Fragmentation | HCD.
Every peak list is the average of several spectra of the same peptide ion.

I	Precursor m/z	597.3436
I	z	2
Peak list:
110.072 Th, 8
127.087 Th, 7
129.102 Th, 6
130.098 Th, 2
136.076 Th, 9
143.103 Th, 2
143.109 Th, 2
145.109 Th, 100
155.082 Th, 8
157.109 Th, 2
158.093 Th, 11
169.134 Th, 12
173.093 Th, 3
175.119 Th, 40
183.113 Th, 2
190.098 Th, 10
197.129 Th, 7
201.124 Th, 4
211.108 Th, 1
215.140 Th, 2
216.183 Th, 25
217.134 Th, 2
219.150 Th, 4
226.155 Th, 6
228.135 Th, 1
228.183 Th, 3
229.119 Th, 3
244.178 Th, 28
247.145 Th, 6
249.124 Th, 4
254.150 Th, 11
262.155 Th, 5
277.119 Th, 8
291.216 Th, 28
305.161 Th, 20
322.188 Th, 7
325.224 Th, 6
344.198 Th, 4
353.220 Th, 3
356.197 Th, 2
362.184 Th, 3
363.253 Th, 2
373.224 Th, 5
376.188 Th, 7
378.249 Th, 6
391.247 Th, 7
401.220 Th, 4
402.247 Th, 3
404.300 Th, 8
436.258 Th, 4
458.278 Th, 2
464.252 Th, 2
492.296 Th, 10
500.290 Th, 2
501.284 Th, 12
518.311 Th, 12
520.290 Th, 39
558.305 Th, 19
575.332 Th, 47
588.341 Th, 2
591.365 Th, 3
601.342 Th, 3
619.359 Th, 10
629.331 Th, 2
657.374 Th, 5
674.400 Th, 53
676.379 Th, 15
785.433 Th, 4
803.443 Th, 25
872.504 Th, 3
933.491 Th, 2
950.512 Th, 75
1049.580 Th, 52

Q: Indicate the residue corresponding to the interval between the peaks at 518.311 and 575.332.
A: The residue matching the gap of 57.021 is glycine (G), residue mass 57.021.

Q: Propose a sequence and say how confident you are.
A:
1. [iTRAQ4plex]-VFEVGPVFR - very high

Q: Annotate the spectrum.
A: cleaved tag 145.109, y_8 950.512, y_6 674.400, y_5 575.332, y_1 175.119, b_3 520.290, b_1 244.178, y_7 803.443, a_1 216.183, y_2-NH3 305.161, y_5-NH3 558.305, b_5 676.379, PV-CO internal 169.134, y_4 518.311, y_4-NH3 501.284, VGP internal 254.150, y_1-NH3 158.093, b_4 619.359, a_3 492.296, GP internal 155.082, FE internal 277.119, PV internal 197.129, GP-CO internal 127.087, y_2 322.188, FEV internal 376.188, b_2 391.247, VF internal 247.145, y_6-NH3 657.374, VF-CO internal 219.150, GPVF internal 401.220, y_7-H2O 785.433, FE-CO internal 249.124, PVF internal 344.198, EV-CO internal 201.124, VGPV internal 353.220, EV internal 229.119, b_7 872.504, a_4 591.365, prec-H2O^2 588.341, y_1-H2O 157.109, y_8-NH3 933.491, a_2 363.253, EV-H2O internal 211.108

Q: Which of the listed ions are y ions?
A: y1, y2, y4, y5, y6, y7 and y8.